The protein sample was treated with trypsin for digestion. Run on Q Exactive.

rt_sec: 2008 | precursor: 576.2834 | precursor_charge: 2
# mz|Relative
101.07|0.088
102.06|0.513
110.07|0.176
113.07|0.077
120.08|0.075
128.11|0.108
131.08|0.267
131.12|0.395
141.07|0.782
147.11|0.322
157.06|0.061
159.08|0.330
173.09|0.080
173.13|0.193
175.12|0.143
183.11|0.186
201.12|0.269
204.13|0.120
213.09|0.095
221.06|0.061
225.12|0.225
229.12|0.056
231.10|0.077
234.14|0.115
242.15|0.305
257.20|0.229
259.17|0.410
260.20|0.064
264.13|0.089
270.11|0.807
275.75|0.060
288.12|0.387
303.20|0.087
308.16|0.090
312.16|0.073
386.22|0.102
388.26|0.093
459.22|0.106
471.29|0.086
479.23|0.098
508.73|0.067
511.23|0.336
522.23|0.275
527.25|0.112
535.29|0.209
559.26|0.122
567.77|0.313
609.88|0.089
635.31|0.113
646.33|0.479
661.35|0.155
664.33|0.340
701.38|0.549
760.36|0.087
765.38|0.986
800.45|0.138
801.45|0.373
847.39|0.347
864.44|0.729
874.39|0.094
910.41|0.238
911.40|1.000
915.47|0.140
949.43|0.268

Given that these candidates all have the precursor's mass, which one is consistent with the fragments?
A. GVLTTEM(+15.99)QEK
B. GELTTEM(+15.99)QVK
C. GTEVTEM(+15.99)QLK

Option: C; peptide: GTEVTEM(+15.99)QLK. Matching the b and y ions to the spectrum gives 1 for A, 1 for B and 9 for C.

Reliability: high, 99%
Assignments: 101.07 (immonium Q), 102.06 (immonium E), 131.08 (a2), 141.07 (b2-H2O), 147.11 (y1), 159.08 (b2), 260.20 (y2), 270.11 (b3-H2O), 288.12 (b3), 388.26 (y3), 471.29 (y4-CH4SO), 535.29 (y4), 567.77 (precursor-NH3++), 646.33 (y5-H2O), 664.33 (y5), 765.38 (y6), 800.45 (y7-CH4SO), 864.44 (y7)